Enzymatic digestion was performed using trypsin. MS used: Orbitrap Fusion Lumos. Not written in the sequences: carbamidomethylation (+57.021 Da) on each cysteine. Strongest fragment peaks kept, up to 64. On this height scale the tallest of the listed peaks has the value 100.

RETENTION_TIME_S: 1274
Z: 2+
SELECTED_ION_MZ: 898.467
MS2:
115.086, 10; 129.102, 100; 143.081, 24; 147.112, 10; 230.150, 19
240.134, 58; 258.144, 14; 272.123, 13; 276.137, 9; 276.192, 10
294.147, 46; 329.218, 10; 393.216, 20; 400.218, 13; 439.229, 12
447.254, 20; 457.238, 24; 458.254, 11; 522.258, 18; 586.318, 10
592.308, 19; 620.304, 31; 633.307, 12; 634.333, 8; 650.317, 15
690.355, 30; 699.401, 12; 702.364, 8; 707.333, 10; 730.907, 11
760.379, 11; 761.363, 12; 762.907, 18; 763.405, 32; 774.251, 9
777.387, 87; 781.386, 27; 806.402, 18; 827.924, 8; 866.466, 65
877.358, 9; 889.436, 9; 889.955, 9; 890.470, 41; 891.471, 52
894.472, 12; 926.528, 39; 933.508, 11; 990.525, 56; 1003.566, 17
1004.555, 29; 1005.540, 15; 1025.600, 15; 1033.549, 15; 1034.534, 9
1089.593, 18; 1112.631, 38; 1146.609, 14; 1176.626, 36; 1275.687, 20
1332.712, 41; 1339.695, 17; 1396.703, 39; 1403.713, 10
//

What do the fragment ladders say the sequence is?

The precursor has m/z 898.467 and charge 2+, which gives a neutral mass of 1794.919 Da.

y ladder as read from the C-terminus, with water plus a proton (19.018) as the base:
y1 147.112: +128.094 = K
y2 294.147: +147.035 = M(+15.99)
y3 393.216: +99.069 = V
y4 522.258: +129.042 = E
y5 650.317: +128.059 = Q
y6 763.405: +113.088 = L/I
y8 933.508: +170.103 = possibly A + V, or G + L/I
y9 990.525: +57.017 = G
y10 1089.593: +99.068 = V
y11 1176.626: +87.033 = S
y12 1339.695: +163.069 = Y
y13 1396.703: +57.008 = G
Spacing between the final y ion and MH+: 399.22 = a stretch that the mass alone does not identify

The b-ion series, read from the N-terminus, with a start of 1.007 (one proton):
b2 143.081: +142.074 = possibly A + A
b3 272.123: +129.042 = E
b4 400.218: +128.095 = K
b5 457.238: +57.020 = G
b6 620.304: +163.066 = Y
b7 707.333: +87.029 = S
b8 806.402: +99.069 = V
b ion 1146.609: +340.207 = a stretch that the mass alone does not identify
b ion 1403.713: +257.104 = possibly A + W, or E + Q
Last b ion to whole peptide (MH+, less water): 374.20 = a stretch that the mass alone does not identify

Result: [142.074 Da]EKGYSVG[170.103 Da]LQEVM(ox)K, incomplete where a mass is shown. I and L are not distinguished.

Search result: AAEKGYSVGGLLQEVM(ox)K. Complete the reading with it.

142.074: AA, 142.074 by calculation
170.103: GL, 170.106 by calculation
Whole peptide: calculated 1794.919 Da, measured 1794.919.

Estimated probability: 0.99
Peak annotations: [(129.102, "y1-H2O"), (866.466, "parent-CH4SO(2+)"), (240.134, "int EK-H2O"), (990.525, "y9"), (294.147, "y2"), (1332.712, "y13-CH4SO"), (926.528, "y9-CH4SO"), (1396.703, "y13"), (1112.631, "y11-CH4SO"), (1176.626, "y11"), (763.405, "y6"), (620.304, "b6"), (143.081, "b2"), (457.238, "b5"), (1275.687, "y12-CH4SO"), (393.216, "y3"), (230.150, "y2-CH4SO"), (592.308, "a6"), (762.907, "y14(2+)"), (806.402, "b8"), (1089.593, "y10"), (522.258, "y4"), (1339.695, "y12"), (650.317, "y5"), (1025.600, "y10-CH4SO"), (258.144, "int EK"), (1146.609, "b12"), (400.218, "b4"), (272.123, "b3"), (699.401, "y6-CH4SO"), (439.229, "b5-H2O"), (933.508, "y8"), (458.254, "y8-H2O(2+)"), (730.907, "y14-CH4SO(2+)"), (707.333, "b7"), (329.218, "y3-CH4SO"), (147.112, "y1"), (586.318, "y5-CH4SO"), (115.086, "a2"), (1403.713, "b14"), (889.955, "parent-NH3(2+)"), (276.137, "y2-H2O"), (702.364, "b14(2+)")]